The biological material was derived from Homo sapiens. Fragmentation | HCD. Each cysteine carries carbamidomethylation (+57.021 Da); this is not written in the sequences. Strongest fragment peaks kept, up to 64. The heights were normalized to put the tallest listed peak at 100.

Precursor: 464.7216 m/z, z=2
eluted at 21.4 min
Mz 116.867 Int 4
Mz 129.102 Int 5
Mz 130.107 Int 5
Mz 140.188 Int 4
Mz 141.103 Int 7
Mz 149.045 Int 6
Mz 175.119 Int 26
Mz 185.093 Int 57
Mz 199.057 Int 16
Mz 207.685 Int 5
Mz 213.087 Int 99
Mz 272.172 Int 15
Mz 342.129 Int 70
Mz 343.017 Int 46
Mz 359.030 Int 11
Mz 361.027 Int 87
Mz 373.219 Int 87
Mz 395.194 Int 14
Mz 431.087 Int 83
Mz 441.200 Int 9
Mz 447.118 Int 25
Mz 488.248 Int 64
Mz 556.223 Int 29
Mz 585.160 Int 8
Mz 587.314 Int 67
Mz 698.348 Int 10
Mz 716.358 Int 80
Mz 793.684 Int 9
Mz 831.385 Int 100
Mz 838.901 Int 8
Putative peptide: PDEVDTPR
Match probability: 0.99
Share of listed intensity explained: 68%
Bond coverage: 7 of 7
Order not shown by the fragments: none
Ion assignments:
831.385 → y7
213.087 → b2
373.219 → y3
716.358 → y6
342.129 → b3
587.314 → y5
488.248 → y4
185.093 → a2
556.223 → b5
175.119 → y1
272.172 → y2
698.348 → y6-H2O
441.200 → b4